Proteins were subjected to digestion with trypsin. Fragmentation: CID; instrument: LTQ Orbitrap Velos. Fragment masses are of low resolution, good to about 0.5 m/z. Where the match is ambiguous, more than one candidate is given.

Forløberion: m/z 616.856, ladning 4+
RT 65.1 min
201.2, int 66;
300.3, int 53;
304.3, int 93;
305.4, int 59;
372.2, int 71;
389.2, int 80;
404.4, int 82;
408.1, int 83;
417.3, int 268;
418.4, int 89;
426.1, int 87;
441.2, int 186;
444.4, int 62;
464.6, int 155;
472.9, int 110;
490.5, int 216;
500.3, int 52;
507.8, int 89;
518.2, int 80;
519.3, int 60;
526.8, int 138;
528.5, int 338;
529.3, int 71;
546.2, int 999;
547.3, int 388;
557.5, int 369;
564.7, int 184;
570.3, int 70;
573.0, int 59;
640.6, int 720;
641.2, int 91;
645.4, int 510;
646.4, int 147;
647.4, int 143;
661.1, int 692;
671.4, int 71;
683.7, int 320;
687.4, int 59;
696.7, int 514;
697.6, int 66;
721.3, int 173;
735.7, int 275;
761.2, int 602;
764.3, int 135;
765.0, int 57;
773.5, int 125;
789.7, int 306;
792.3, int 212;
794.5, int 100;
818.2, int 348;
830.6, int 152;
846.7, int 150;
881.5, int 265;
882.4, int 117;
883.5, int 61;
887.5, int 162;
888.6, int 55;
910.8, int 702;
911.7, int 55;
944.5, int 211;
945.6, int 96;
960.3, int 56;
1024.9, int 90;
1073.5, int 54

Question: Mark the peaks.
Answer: y4+ 546.2, b12++ 910.8, b6++ 661.1, b8++ 761.2, b7++ 696.7, y5+ 645.4, y4+ isotope 547.3, b10++ 818.2, b9++ 789.7, y3+ 417.3, b3++ 490.5, y9+ 944.5, y8+ 887.5, y7+ 830.6, b11++ 846.7, y5+ isotope 646.4, y6+ 773.5, y9++ 472.9, y9+ isotope 945.6, y2+ 304.3, b14++ 1024.9, b2++ 426.1, y8++ 444.4, y11++ 573.0, b13++ 960.3, y8+ isotope 888.6, y10+ 1073.5

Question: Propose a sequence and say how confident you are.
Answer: (itraq8)-LK(itraq8)ELEVAEGGGQVELER
Assignment confidence: 90%
Alternatives: n/a

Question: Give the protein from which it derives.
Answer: Hsp90 co-chaperone Cdc37 (Cdc37, Q63692, Rattus norvegicus), residues 68 to 84.

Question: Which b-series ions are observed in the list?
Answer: b2, b3, b6, b7, b8, b9, b10, b11, b12, b13 and b14.